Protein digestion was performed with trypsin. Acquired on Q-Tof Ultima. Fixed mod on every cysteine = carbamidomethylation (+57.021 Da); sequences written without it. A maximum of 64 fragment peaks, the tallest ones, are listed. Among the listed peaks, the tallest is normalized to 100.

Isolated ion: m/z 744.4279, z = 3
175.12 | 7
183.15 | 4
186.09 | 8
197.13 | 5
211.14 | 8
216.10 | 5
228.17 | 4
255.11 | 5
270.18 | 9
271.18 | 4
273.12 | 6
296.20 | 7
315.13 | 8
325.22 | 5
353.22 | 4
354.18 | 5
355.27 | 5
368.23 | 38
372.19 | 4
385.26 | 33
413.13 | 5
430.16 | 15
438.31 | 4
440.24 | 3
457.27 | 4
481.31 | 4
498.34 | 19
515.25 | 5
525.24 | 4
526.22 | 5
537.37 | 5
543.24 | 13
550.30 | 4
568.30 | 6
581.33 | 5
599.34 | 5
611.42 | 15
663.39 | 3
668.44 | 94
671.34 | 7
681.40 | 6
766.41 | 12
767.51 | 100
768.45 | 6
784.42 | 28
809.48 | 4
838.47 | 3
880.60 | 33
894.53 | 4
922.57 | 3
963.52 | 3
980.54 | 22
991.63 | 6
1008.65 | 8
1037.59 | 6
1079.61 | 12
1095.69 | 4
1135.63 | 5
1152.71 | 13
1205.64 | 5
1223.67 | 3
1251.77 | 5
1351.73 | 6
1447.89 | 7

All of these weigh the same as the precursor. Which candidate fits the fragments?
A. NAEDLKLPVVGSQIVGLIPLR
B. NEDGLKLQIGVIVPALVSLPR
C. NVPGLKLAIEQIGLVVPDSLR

The answer is A.

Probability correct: 99%
Annotated peaks:
y7 767.51
y6 668.44
y3-NH3 368.23
y8 880.60
y3 385.26
b7 784.42
b9 980.54
y4 498.34
y5 611.42
b4 430.16
b5 543.24
y11 1152.71
b10 1079.61
b7-H2O 766.41
internal-IVG 270.18
internal-LP 211.14
b2 186.09
b3 315.13
y9 1008.65
y14 1447.89
internal-PVV 296.20
b6 671.34
y1 175.12
y9-NH3 991.63
internal-GSQ 273.12
internal-PVVGSQ 568.30
b13 1351.73
a5 515.25
b5-NH3 526.22
b12-H2O 1205.64
internal-LKL 355.27
internal-SQ 216.10
b4-NH3 413.13
y12 1251.77
internal-KLPV 438.31
internal-VGSQ 372.19
internal-PVVG 353.22
y2-NH3 271.18
y10 1095.69
internal-LP-CO 183.15
y4-NH3 481.31
b12 1223.67
b9-NH3 963.52